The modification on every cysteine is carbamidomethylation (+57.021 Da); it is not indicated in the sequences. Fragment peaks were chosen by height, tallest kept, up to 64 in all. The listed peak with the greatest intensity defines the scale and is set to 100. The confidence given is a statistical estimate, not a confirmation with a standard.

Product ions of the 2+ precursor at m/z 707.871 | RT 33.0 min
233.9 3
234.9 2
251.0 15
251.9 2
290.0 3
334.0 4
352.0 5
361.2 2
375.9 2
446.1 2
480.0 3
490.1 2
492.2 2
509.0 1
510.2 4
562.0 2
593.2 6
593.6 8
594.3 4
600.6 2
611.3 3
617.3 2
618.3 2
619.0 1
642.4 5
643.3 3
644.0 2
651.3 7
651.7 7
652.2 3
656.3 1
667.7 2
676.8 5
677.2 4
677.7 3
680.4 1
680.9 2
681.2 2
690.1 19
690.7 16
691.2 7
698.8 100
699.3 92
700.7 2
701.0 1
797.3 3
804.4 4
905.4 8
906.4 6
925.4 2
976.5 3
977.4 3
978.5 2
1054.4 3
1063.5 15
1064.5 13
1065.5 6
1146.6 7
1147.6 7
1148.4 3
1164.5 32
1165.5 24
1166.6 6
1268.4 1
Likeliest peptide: LHTSATWQETLK 99%
Mods: none | Formula: C63H99N17O20 | Calculated mass: 1413.7252 Da | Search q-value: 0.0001 | Observed mass: 1413.727 Da
Fragment annotation: 251.0 -> b2 | 352.0 -> b3 | 361.2 -> y3 | 492.2 -> b5-18 | 510.2 -> b5 | 593.2 -> b6-18 | 611.3 -> b6 | 618.3 -> y5 | 651.3 -> y11^2+ | 698.8 -> precursor-18^2+ | 797.3 -> b7 | 804.4 -> y6 | 905.4 -> y7 | 906.4 -> y7 isotope | 925.4 -> b8 | 976.5 -> y8 | 1054.4 -> b9 | 1063.5 -> y9 | 1064.5 -> y9 isotope | 1146.6 -> y10-18 | 1147.6 -> y10-17 | 1148.4 -> y10-17 isotope | 1164.5 -> y10 | 1165.5 -> y10 isotope

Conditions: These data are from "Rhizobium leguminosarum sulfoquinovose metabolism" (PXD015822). Biological source: Rhizobium cf. leguminosarum. Experimental condition: material: whole cell lysate; treatment: sulfoquinovose. The enzyme used for digestion was trypsin. The mass spectrometer used was LTQ Orbitrap Elite, with CID as the fragmentation method. Fragment tolerance: 0.5 m/z.